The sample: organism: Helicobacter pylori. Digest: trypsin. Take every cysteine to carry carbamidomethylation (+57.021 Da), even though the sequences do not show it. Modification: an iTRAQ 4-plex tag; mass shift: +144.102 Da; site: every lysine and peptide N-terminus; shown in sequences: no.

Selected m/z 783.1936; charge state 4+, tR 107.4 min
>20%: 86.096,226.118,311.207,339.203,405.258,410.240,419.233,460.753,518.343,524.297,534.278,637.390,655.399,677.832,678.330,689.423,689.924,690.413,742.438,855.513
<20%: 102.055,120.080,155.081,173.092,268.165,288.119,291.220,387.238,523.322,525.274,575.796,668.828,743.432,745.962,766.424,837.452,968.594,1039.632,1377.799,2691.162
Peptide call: LEHIEATETEGITALPGAIALLSHLNK (confident, 99%)
Chemical formula: C134[13C]6H233N35[15N]2O43; Mass error: +4.1 ppm; Bond coverage: 17 of 26; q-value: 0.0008; Measured neutral mass: 3128.745 Da; Order taken from the database: L1-E2, T7-E8, T9-G11, I12-A14, P16-I19
Ion assignments: 86.096 immonium L/I; 689.924 y12++ isotope; 689.423 y12++; 742.438 y5; 226.118 internal PGA; 678.330 b11++ isotope; 460.753 b7-H2O++; 524.297 b3; 405.258 y2; 534.278 b8++; 677.832 b11++; 339.203 internal ALPG; 410.240 internal PGAIA; 419.233 b6++; 518.343 y3; 655.399 y4; 855.513 y6; 637.390 b4; 523.322 internal PGAIAL; 288.119 internal TEG; 575.796 b9-H2O++; 173.092 internal AT; 766.424 b5; 525.274 b8-H2O++; 668.828 b11-H2O++; 102.055 immonium E; 387.238 b2; 268.165 internal LPG; 1039.632 y8; 837.452 b6; 745.962 y13++; 968.594 y7; 291.220 y1; 155.081 internal PG